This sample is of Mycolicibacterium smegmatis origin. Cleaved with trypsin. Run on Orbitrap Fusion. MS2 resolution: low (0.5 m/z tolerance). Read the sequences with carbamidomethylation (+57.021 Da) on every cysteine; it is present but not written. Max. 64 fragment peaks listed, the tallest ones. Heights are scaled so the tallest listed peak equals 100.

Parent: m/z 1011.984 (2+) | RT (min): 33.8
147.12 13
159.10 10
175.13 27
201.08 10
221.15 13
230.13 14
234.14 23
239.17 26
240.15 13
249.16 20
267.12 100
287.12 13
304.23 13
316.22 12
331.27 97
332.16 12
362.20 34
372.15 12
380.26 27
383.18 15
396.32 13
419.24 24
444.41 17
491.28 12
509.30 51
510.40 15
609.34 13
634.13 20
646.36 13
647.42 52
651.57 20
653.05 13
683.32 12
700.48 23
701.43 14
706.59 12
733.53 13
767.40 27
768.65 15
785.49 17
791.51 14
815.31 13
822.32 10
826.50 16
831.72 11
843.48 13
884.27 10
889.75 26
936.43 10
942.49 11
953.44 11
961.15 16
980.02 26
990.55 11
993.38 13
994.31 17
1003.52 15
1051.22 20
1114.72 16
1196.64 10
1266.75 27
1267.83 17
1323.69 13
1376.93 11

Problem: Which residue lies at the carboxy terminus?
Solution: Lysine (K)

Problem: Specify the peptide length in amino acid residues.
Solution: 18 residues.

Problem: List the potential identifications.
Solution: HEIEPSESVEADQQIPSK
P(correct): 0.99

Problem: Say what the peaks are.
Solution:
147.12: y1 +K
234.14: y2 +S
331.27: y3 +P
444.41: y4 +I
700.48: y6 +QQ
1114.72: y10
267.12: b2 +HE
380.26: b3 +I
509.30: b4 +E
822.32: b7 +PSE
1323.69: b12
249.16: b2-H2O
362.20: b3-H2O
491.28: b4-H2O
990.55: b9-H2O
239.17: a2
510.40: b4 M+1

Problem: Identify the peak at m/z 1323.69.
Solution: Identity of m/z 1323.69: b12 - the first 12 residues (HEIEPSESVEAD), charge 1+.

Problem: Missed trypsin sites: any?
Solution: The peptide contains none.